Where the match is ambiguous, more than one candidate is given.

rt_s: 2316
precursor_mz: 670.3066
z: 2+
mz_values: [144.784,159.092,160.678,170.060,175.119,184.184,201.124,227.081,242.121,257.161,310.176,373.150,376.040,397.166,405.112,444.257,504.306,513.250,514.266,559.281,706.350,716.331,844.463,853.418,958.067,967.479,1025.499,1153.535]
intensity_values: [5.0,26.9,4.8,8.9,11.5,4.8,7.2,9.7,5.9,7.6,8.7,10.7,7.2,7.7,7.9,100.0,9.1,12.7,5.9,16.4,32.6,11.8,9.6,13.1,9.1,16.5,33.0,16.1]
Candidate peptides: {"WGENFFDPATR": "99%"}
Mass error: -0.5 ppm
Source protein: Elongation factor 2 (LOS1, Q9ASR1)
Protein's organism: Arabidopsis thaliana
Observed mass: 1338.599 Da
Peak identities:
- 444.26: y4+
- 706.35: y6+
- 159.09: immonium W
- 559.28: y5+
- 1153.54: y10+
- 853.42: y7+
- 175.12: y1+
- 373.15: b3+

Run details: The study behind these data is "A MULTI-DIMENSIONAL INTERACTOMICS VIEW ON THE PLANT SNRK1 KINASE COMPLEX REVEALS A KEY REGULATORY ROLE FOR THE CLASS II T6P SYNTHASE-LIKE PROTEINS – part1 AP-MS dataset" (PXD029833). The sample was taken from Arabidopsis thaliana. Proteolysis was carried out with trypsin.